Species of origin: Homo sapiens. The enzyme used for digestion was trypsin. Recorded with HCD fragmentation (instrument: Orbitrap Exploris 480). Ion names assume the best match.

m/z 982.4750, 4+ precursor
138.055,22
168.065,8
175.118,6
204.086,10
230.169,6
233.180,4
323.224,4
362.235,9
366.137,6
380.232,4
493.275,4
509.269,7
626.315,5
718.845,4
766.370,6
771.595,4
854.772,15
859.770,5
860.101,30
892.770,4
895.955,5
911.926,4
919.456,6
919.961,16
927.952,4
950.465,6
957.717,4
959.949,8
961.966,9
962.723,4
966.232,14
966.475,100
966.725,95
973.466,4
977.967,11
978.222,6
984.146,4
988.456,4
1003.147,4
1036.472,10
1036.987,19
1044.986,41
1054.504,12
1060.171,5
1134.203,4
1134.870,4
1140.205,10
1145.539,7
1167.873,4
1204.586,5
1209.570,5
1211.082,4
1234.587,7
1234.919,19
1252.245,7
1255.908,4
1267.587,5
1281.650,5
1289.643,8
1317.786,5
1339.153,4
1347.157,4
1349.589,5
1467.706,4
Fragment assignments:
ion	m/z
y_1	175.118
y_10	950.465
y_15²⁺	718.845
y_20²⁺	959.949
y_21²⁺	988.456
y_22²⁺	1044.986
y_24²⁺	1289.643
y_24³⁺	860.101
y_25²⁺	1347.157
y_28²⁺	1467.706
y_31³⁺	1054.504
y_34³⁺	1140.205
b_1	362.235
b_2	509.269
b_5	766.370
b_12	1349.589
b_14²⁺	919.961
y_22-NH3²⁺	1036.472
precursor-CH4SO⁴⁺	966.475
precursor-H2O⁴⁺	977.967
precursor-NH3⁴⁺	978.222
precursor-CH4SO⁴⁺ isotope	966.725
Possible sequences:
1. [TMTpro]-GM[Oxidation]P[Oxidation]GSP[Oxidation]GGPGSDGK[TMTpro]P[Oxidation]GPP[Oxidation]GSQGESGRP[Oxidation]GP[Oxidation]PGPSGPR [very weak, 15%]
2. [TMTpro]-GM[Oxidation]P[Oxidation]GSP[Oxidation]GGPGSDGK[TMTpro]P[Oxidation]GP[Oxidation]PGSQGESGRP[Oxidation]GPP[Oxidation]GPSGPR [very weak, 15%]